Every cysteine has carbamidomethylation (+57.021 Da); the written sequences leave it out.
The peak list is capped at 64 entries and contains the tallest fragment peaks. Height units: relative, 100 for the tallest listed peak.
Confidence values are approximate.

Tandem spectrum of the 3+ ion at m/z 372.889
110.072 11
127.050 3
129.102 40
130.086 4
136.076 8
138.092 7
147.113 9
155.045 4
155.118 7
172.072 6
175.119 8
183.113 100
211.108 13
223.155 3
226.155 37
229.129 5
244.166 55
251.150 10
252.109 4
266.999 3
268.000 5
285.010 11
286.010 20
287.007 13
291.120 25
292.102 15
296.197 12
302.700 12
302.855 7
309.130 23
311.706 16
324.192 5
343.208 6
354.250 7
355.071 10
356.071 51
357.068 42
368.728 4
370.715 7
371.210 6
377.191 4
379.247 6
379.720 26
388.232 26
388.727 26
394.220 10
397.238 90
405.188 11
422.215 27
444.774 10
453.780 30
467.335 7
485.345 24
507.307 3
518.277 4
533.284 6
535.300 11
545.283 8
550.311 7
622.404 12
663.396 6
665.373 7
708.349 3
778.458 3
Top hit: (-17.03)-QVIGNHLKPK
Reliability: near certain
Modified residues: cyclisation to pyroglutamate on the N-terminus | Chemical formula: C51H85N15O13 | Protein: Disintegrin and metalloproteinase domain-containing protein 30 (ADAM30, Q9UKF2) | Observed mass: 1115.645 Da
Fragment matches: 110.072 [H immonium]; 129.102 [y(1)-H2O]; 130.086 [y(1)-NH3]; 147.113 [y(1)]; 172.072 [int GN]; 183.113 [a(2)]; 211.108 [b(2)]; 223.155 [int HL-CO]; 226.155 [y(2)-H2O]; 244.166 [y(2)]; 251.150 [int HL]; 252.109 [int NH]; 296.197 [a(3)]; 302.855 [y(8)^3+]; 309.130 [int GNH]; 311.706 [y(5)^2+]; 324.192 [b(3)]; 354.250 [y(3)-H2O]; 368.728 [y(6)^2+]; 379.247 [int HLK]; 388.727 [y(7)-NH3^2+]; 397.238 [y(7)^2+]; 422.215 [int IGNH]; 453.780 [y(8)^2+]; 467.335 [y(4)-H2O]; 485.345 [y(4)]; 622.404 [y(5)]

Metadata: Derived from Homo sapiens. The peptides result from digestion with trypsin. Fragmentation: HCD.